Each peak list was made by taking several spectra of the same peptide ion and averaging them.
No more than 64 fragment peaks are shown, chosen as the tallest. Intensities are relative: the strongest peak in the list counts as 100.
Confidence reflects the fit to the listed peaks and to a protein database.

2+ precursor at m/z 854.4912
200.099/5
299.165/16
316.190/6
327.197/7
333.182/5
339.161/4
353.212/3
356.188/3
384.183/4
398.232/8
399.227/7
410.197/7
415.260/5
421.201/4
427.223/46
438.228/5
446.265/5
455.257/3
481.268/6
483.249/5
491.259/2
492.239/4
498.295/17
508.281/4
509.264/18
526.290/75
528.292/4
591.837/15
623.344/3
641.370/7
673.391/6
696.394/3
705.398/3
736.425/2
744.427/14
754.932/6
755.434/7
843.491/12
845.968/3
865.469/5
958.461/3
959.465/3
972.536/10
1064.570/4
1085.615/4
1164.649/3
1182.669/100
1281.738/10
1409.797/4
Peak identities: y3 (333.182), y4 (446.265), y6 (673.391), y7 (744.427), y8 (843.491), y9 (972.536), y10 (1085.615), y11 (1182.669), y11^2 (591.837), y12 (1281.738), y12^2 (641.370), y13 (1409.797), y13^2 (705.398), y14^2 (754.932), b2 (200.099), b3 (299.165), b4 (427.223), b5 (526.290), b6 (623.344), b7 (736.425), b8 (865.469), y11-H2O (1164.649), y13-H2O^2 (696.394), b4-NH3 (410.197), b5-H2O (508.281), b5-NH3 (509.264), a4 (399.227), a5 (498.295), precursor-NH3^2 (845.968), VQV internal (327.197), QVQ internal (356.188), VANL internal (398.232), QVQV internal (455.257), y14^2 M+1 (755.434)
Top candidate: AQVQVPLEVANLLASR
Chance of being right: 99%
Lower-ranked matches: none found
Chemical formula: C75H130N22O23 | Theoretical neutral mass: 1706.9679 Da | Intensity explained: 88% | Bonds covered: 11 of 15 | Stretches of unproven order: A1-Q2, N11-L12, A14-R16

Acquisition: Sample organism: Zea mays. The experiment used CID for fragmentation.